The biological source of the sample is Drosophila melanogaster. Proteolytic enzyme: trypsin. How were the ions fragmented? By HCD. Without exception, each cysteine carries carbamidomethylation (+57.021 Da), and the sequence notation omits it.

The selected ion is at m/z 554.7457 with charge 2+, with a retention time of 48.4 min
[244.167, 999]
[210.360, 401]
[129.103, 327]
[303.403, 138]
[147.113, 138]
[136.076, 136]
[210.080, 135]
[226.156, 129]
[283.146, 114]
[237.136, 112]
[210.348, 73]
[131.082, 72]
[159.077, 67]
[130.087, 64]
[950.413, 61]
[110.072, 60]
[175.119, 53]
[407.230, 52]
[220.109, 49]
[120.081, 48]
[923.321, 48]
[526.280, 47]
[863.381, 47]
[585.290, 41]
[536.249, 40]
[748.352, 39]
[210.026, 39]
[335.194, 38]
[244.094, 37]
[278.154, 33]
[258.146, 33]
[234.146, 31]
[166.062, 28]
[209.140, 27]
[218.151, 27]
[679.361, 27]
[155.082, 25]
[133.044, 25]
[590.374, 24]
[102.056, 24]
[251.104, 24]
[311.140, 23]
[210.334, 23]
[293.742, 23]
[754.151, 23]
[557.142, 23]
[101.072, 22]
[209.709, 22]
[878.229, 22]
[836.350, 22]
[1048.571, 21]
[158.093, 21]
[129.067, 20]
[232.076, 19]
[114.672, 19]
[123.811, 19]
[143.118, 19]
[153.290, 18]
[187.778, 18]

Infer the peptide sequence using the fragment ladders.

Precursor m/z 554.7457, charge 2+, neutral mass 1107.477 Da.

y fragments, read from the C-terminus, starting with one water and one proton (19.018):
y1 147.113: +128.095 = K
y2 234.146: +87.033 = S
y3 335.194: +101.048 = T
y5 585.290: +250.096 = a mass that would fit S + Y
y6 748.352: +163.062 = Y
y7 863.381: +115.029 = D
y8 950.413: +87.032 = S
MH+ minus the last y ion: 158.07 = a mass that would fit A + S, or G + T

Reading, N- to C-terminus: (158.07 Da)SDY(250.096 Da)TSK (unresolved stretches are given as masses).

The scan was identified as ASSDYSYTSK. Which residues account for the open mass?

- AS: calculated 158.069, observed 158.07
- SY: calculated 250.095, observed 250.096
Peptide mass: 1107.472 Da (calculated).

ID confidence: 0.99
Ions assigned: 129.103 [y_1-H2O] | 147.113 [y_1] | 136.076 [immonium Y] | 131.082 [a_2] | 159.077 [b_2] | 130.087 [y_1-NH3] | 950.413 [y_8] | 863.381 [y_7] | 585.290 [y_5] | 748.352 [y_6] | 335.194 [y_3] | 234.146 [y_2]